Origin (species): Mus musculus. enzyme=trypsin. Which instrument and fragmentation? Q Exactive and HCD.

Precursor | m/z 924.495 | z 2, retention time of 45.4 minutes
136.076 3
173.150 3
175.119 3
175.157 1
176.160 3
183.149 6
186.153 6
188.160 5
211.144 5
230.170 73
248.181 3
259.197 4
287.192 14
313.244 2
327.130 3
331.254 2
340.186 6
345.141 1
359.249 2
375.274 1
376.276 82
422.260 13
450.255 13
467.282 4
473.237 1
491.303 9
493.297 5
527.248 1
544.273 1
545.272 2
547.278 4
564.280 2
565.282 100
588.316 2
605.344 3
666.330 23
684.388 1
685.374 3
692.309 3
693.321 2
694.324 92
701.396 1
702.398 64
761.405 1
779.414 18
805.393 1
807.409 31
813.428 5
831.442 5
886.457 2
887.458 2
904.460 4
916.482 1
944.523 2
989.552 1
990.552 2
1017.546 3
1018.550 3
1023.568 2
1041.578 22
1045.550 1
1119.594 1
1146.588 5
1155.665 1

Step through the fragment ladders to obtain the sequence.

Since the precursor at m/z 924.495 has charge 2+, its neutral mass is 1846.975 Da.

From the C-terminus, the y series, with water plus one proton (19.018) as its origin:
y1 376.276: +357.258 = K(+229.16)
y2 491.303: +115.027 = D
y3 605.344: +114.041 = N
y4 702.398: +97.054 = P
y5 831.442: +129.044 = E
y6 944.523: +113.081 = L/I
y7 1041.578: +97.055 = P
MH+ exceeds the last y ion by 806.40, corresponding to an unresolved gap

Reading from the N-terminal end, the b series starts at a proton (1.007):
b1 287.192: +286.185 = G with the terminal +229.16
b2 450.255: +163.063 = Y
b3 565.282: +115.027 = D
b4 694.324: +129.042 = E
b5 807.409: +113.085 = L/I
b6 904.460: +97.051 = P
b7 1017.546: +113.086 = L/I
b8 1146.588: +129.042 = E

Match = (tmt)-GYDEIPLEPNDK(tmt), mass (calc.) = 1846.972 Da. These steps cannot tell L from I.

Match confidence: 99%
What each peak is: 376.28 [y1 +K(tmt)]; 491.30 [y2 +D]; 605.34 [y3 +N]; 702.40 [y4 +P]; 831.44 [y5 +E]; 944.52 [y6 +L]; 1041.58 [y7 +P]; 287.19 [b1 +(tmt)-G]; 450.26 [b2 +Y]; 565.28 [b3 +D]; 694.32 [b4 +E]; 807.41 [b5 +I]; 904.46 [b6 +P]; 1017.55 [b7 +L]; 1146.59 [b8 +E]; 359.25 [y1-NH3]; 588.32 [y3-NH3]; 684.39 [y4-H2O]; 685.37 [y4-NH3]; 813.43 [y5-H2O]; 1023.57 [y7-H2O]; 886.46 [b6-H2O]; 259.20 [a1]; 422.26 [a2]; 666.33 [a4]; 779.41 [a5]; 989.55 [a7]; 183.15 [internal IP-CO]; 211.14 [internal IP]; 327.13 [internal PND]; 340.19 [internal EIP]; 136.08 [imm(Y)]; 230.17 [tag ion]; 990.55 [a7 M+1]; 1018.55 [b7 M+1]